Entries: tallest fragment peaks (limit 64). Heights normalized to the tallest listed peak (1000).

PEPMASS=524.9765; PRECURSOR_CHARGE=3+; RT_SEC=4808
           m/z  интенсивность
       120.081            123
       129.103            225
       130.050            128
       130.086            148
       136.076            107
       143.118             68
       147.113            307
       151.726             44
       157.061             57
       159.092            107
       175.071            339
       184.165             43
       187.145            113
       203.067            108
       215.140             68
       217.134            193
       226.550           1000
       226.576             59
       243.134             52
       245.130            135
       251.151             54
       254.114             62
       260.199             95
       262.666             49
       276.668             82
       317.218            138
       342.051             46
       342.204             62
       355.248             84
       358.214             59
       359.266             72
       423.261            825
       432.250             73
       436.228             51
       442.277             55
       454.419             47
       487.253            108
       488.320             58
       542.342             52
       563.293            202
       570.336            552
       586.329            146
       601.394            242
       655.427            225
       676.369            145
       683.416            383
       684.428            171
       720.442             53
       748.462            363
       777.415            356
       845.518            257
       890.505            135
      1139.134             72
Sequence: RVVSQLLTLMDGLK
How sure: 99%
Could also be: n/a
Formula: C69H125N19O20S
Calculated monoisotopic mass: 1571.9069 Da
Error: +0.5 ppm
Explained intensity: 38%
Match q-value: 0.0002
Precursor neutral mass: 1571.908 Da
Order not shown by the fragments: R1-V3
Fragment matches:
147.113: y1 +K
260.199: y2 +L
317.218: y3 +G
432.250: y4 +D
563.293: y5 +M
676.369: y6 +L
777.415: y7 +T
890.505: y8 +L
355.248: b3 +RVV
442.277: b4 +S
570.336: b5 +Q
683.416: b6 +L
129.103: y1-H2O
130.086: y1-NH3
120.081: b2-NH3²⁺
276.668: b5-H2O²⁺
542.342: a5
655.427: a6
Probably mixed in: DSPFLEVLK [z=2] - b2 203.067, y3 359.266, y5 601.394, y6 748.462, y7 845.518

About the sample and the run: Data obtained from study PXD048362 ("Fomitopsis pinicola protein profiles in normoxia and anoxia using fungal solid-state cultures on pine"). This one is from Fomitopsis pinicola. The digest was prepared with trypsin. What were the spectra measured on? Orbitrap Exploris 480.